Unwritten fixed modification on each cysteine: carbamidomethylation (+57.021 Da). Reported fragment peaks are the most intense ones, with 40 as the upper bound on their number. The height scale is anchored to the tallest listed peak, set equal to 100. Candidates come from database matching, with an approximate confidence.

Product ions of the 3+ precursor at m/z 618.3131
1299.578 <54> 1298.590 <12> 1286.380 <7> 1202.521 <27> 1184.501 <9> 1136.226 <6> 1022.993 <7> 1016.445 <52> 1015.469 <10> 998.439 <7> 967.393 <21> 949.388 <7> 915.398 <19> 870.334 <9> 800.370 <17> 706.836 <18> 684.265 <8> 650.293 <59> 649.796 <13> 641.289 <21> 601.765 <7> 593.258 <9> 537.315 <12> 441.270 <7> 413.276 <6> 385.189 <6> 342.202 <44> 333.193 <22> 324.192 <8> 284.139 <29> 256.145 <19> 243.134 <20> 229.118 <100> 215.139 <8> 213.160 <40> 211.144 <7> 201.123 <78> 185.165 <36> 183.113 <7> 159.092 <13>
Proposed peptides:
* VELVLPWTDN(deam)THNWK - very weak
* VEIVLPWTDN(deam)THNWK - very weak
* VELVLPWTDNTHN(deam)WK - very weak
Peak identities (first sequence):
159.092 immonium W
185.165 internal LV-CO
201.123 a2+
211.144 internal LP
213.160 internal LV
215.139 internal EL-CO
229.118 b2+
243.134 internal EL
284.139 y4-NH3++
324.192 b3-H2O+
333.193 y2+
342.202 b3+
385.189 internal PWT
413.276 a4+
441.270 b4+
593.258 y9-NH3++
601.765 y9++
641.289 y10-H2O++
650.293 y10++
706.836 y11++
800.370 y6+
915.398 y7+
998.439 y8-H2O+
1016.445 y8+
1202.521 y9+
1299.578 y10+

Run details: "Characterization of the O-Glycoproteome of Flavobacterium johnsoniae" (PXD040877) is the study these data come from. Organism(s): Flavobacterium johnsoniae UW101. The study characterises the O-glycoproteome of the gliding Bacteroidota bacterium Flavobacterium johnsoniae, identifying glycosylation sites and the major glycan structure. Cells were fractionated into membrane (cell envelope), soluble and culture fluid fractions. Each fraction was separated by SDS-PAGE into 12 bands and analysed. Sample details: strain: UW101; extract: SDS-PAGE gel bands, trypsin digest. The peptides result from digestion with trypsin. Instrument = Orbitrap Fusion Lumos.